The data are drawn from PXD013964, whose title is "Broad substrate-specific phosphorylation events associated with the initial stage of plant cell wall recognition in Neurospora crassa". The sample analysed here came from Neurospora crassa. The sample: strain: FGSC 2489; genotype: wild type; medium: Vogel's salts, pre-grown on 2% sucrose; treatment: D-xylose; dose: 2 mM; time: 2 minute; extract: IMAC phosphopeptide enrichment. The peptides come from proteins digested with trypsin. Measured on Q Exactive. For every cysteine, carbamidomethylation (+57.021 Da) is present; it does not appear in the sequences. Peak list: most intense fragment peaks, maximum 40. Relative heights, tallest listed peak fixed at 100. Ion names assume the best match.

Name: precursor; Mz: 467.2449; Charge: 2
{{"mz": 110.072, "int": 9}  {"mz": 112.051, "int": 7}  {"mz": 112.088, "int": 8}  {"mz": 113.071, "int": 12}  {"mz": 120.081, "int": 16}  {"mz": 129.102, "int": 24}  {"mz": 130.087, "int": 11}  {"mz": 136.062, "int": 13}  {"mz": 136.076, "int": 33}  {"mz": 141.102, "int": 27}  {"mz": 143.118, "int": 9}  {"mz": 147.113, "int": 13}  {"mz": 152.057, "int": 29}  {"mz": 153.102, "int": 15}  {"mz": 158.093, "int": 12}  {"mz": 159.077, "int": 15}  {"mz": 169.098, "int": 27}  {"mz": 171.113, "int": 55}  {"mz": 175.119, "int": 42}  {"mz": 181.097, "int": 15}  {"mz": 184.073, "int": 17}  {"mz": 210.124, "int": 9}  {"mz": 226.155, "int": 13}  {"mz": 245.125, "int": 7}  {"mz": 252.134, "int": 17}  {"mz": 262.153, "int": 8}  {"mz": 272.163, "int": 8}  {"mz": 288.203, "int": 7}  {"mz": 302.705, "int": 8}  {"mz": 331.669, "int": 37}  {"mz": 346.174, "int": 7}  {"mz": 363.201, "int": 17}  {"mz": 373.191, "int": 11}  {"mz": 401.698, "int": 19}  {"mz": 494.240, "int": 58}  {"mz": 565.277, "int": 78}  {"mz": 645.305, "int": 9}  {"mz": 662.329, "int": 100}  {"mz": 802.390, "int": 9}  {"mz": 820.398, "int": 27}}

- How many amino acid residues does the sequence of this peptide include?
  9 residues long.

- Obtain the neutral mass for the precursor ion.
  932.475 Da, obtained as 2 × (m/z − 1.00728).

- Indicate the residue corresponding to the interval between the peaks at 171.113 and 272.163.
  Observed difference: 101.050. Matching residue: threonine (T). Residue mass: 101.048.

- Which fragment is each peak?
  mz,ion
175.119,y1
262.153,y2
363.201,y3
494.240,y4
565.277,y5
662.329,y6
331.669,y6++
820.398,y8
171.113,b2
272.163,b3
158.093,y1-NH3
245.125,y2-NH3
346.174,y3-NH3
645.305,y6-NH3
373.191,y7-H2O++
802.390,y8-H2O
401.698,y8-H2O++
153.102,b2-H2O
143.118,a2
141.102,int. PA-CO
159.077,int. GT
169.098,int. PA
112.088,imm(R-NH3)

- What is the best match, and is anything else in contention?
  IGTPAMTSR 0.99